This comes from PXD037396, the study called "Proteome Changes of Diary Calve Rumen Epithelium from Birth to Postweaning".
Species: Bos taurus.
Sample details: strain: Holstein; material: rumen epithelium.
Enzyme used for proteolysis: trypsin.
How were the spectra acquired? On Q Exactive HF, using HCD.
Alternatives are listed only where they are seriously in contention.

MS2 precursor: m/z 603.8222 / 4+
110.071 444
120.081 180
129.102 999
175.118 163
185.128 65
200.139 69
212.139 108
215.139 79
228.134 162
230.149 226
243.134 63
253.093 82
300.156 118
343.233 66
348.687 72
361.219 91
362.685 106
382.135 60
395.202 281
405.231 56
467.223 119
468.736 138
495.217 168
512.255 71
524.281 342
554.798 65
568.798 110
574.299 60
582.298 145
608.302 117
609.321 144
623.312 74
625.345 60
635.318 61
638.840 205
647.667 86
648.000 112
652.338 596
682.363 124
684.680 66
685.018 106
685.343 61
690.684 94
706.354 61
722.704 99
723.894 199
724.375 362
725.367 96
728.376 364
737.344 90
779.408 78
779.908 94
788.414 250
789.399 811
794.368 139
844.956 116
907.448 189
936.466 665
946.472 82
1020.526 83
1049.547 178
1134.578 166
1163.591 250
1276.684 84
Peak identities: {"y1 +R": 175.118, "y3 +SV": 361.219, "y4 +Y": 524.281, "y5 +Q": 652.338, "y6 +H": 789.399, "y6^2": 395.202, "y7 +F": 936.466, "y7^2": 468.736, "y8 +I": 1049.547, "y9 +N": 1163.591, "y9^2": 582.298, "y10 +I": 1276.684, "y10^2": 638.840, "y12^2 +GI": 723.894, "y13^2 +E": 788.414, "y14^2 +L": 844.956, "y15^3 +H": 609.321, "y16^3 +D": 647.667, "y17^3 +E": 690.684, "y18^3 +L": 728.376, "b2 +TK": 230.149, "b3 +L": 343.233, "b6^2 +EDH": 362.685, "b9^2 +LEG": 512.255, "b10^2 +I": 568.798, "b11^2 +I": 625.345, "b12^2 +N": 682.363, "y5-NH3": 635.318, "y13-H2O^2": 779.408, "y13-NH3^2": 779.908, "b2-H2O": 212.139, "b6-H2O": 706.354, "IN-CO internal": 200.139, "LE-CO internal": 215.139, "IN internal": 228.134, "LE internal": 243.134, "DH internal": 253.093, "LEG internal": 300.156, "EDH internal": 382.135, "LEDH internal": 495.217, "H immonium": 110.071, "F immonium": 120.081, "y16^3 13C": 648.000}
Interpretation: TKLEDHLEGIINIFHQYSVR, very strong, 99%
PTMs: none | Share of listed intensity explained: 71% | Backbone bonds with an ion: 17 of 19 | Protein: Protein S100-A12 (S100A12, P79105) | Residues: 2-21 | Taxon: Bos taurus | Observed mass: 2411.260 Da